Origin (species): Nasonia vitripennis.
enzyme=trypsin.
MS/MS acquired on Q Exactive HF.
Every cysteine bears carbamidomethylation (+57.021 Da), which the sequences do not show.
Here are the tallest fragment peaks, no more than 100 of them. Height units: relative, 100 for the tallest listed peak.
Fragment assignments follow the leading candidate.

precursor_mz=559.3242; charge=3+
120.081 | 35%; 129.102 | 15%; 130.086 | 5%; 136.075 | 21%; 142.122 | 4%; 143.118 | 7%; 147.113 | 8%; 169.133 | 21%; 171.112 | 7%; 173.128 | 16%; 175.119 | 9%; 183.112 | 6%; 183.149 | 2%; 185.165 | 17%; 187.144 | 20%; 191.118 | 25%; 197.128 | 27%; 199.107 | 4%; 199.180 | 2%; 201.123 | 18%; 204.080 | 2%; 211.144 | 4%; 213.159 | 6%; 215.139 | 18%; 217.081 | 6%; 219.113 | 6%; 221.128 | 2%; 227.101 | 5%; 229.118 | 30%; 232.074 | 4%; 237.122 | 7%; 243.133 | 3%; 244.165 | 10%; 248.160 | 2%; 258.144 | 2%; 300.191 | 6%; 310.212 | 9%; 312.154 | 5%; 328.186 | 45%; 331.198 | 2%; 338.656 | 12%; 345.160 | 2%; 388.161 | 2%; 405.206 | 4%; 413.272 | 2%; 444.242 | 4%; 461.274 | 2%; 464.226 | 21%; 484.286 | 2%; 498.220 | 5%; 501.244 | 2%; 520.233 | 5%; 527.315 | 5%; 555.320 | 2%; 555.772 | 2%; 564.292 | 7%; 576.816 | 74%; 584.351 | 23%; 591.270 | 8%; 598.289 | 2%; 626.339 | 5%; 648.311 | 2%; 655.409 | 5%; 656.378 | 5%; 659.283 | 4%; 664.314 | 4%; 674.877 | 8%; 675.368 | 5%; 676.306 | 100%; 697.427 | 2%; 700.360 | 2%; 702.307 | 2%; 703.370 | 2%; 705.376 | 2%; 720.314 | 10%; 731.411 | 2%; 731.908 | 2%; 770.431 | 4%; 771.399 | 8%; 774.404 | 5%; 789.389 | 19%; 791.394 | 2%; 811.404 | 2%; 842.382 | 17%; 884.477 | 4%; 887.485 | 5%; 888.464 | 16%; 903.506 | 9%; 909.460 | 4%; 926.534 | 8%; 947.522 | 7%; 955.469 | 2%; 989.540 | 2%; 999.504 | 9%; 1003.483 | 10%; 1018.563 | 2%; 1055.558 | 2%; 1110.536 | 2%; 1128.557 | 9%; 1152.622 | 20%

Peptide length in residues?
Its length is 16 residues.

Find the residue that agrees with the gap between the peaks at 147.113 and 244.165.
The spacing comes out at 97.052. That corresponds to proline (P), residue mass 97.053.

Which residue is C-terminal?
K (lysine).

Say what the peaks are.
ion	m/z
y1	147.11
y2	244.17
y3	331.20
y5	527.32
y6	655.41
y7	770.43
y9	926.53
y10	1055.56
y11	1152.62
y11^2	576.82
y12^2	626.34
y13^2	674.88
y14^2	731.41
b2	215.14
y1-H2O	129.10
y1-NH3	130.09
b2-H2O	197.13
b3-H2O	310.21
a2	187.14
int PEGVD	498.22
y14^2 13C	731.91

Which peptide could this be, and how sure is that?
LTIPVPEGVDKPVSPK [high]
Probable second peptide in the scan: VASYIPQLAR, charge 2, m/z 559.32; its peaks: b2 171.11, y1 175.12, b3 258.14, y5 584.35, y8 947.52, y9 1018.56